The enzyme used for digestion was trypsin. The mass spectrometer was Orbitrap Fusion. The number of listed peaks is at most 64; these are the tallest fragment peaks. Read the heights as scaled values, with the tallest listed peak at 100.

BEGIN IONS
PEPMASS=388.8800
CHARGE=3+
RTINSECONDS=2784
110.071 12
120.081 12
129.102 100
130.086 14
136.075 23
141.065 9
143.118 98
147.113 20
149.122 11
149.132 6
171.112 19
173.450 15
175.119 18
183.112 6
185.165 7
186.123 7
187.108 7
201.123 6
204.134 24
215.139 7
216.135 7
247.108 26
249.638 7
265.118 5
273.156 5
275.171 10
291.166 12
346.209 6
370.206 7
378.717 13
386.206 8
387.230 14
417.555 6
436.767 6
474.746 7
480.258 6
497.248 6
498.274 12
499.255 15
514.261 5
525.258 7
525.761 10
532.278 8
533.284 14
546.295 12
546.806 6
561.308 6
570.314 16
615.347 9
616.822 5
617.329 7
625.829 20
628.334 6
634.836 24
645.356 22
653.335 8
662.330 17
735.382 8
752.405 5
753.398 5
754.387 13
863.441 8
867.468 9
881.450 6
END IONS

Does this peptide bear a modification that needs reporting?
The answer is no.

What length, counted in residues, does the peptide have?
A total of 10 residues.

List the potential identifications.
EYVKLEQAGK
Reliability: 99%

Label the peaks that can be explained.
* 129.102 = y_1-H2O
* 130.086 = y_1-NH3
* 136.075 = imm(Y)
* 147.113 = y_1
* 186.123 = y_2-H2O
* 187.108 = y_2-NH3
* 204.134 = y_2
* 265.118 = a_2
* 275.171 = y_3
* 378.717 = y_7-NH3 2+
* 386.206 = y_4-NH3
* 387.230 = y_7 2+
* 436.767 = y_8 2+
* 514.261 = y_5-H2O
* 532.278 = y_5
* 615.347 = b_5-H2O
* 628.334 = y_6-NH3
* 645.356 = y_6

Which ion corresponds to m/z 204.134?
mz=204.134; ion=y_2; description=the last 2 residues (GK), charge 1+

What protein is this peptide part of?
Probable nitronate monooxygenase (CLOSTASPAR_01148, C0CVZ4, [Clostridium] asparagiforme), residues 239 to 248.